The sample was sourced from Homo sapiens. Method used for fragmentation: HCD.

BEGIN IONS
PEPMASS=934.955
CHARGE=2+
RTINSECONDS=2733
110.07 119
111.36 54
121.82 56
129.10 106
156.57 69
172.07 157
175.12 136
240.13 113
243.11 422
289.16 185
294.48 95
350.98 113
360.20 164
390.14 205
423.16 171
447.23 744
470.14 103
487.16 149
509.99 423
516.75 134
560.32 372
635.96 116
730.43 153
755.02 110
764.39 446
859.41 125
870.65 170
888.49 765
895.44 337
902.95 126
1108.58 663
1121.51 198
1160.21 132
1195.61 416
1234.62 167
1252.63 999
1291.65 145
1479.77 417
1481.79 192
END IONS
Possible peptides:
#1 NGAM[Oxidation]GGLGSGYGTGLLSANR, 99%
Formula: C76H125N25O28S; Share of listed intensity explained: 64%; Backbone bonds with an ion: 13 of 19; From protein: Transcription factor 4 (TCF4, P15884); Position in protein: 427-446; Organism: Homo sapiens; Neutral mass: 1867.895 Da; Order not shown by the fragments: N1-G2, G5-L7, G10-Y11, G12-T13, G14-L15
Fragment assignments: 175.12 is y1 | 289.16 is y2 | 360.20 is y3 | 447.23 is y4 | 560.32 is y5 | 730.43 is y7 | 888.49 is y9 | 1108.58 is y11 | 1195.61 is y12 | 1252.63 is y13 | 1479.77 is y16 | 172.07 is b2 | 243.11 is b3 | 390.14 is b4 | 1234.62 is y13-H2O | 487.16 is b6-NH3 | 902.95 is precursor-CH4SO++